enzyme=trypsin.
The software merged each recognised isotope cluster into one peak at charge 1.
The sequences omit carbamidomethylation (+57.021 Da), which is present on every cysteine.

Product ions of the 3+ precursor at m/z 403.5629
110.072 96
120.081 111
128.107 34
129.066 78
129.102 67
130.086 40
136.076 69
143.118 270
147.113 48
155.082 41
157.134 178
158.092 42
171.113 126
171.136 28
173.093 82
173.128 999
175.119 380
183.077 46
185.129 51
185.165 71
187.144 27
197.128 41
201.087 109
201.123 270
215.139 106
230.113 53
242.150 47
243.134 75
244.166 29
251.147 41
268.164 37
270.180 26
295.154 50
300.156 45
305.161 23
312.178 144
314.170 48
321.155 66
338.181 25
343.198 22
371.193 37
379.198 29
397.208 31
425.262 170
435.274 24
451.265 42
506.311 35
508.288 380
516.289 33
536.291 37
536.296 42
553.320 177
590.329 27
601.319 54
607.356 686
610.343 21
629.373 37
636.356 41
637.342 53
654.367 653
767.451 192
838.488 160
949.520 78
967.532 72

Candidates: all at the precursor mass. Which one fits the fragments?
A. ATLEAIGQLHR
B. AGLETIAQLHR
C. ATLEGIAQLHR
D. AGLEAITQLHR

D, peptide AGLEAITQLHR.

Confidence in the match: 99%
Peaks accounted for:
immonium H: 110.072
b2+: 129.066
y1-NH3+: 158.092
y1+: 175.119
b3+: 242.150
y2-NH3+: 295.154
internal GLE: 300.156
y2+: 312.178
internal LEA: 314.170
a4+: 343.198
b4+: 371.193
y3+: 425.262
y4-NH3+: 536.296
y4+: 553.320
y5-H2O+: 636.356
y5-NH3+: 637.342
y5+: 654.367
y6+: 767.451
y7+: 838.488
y8-H2O+: 949.520
y8+: 967.532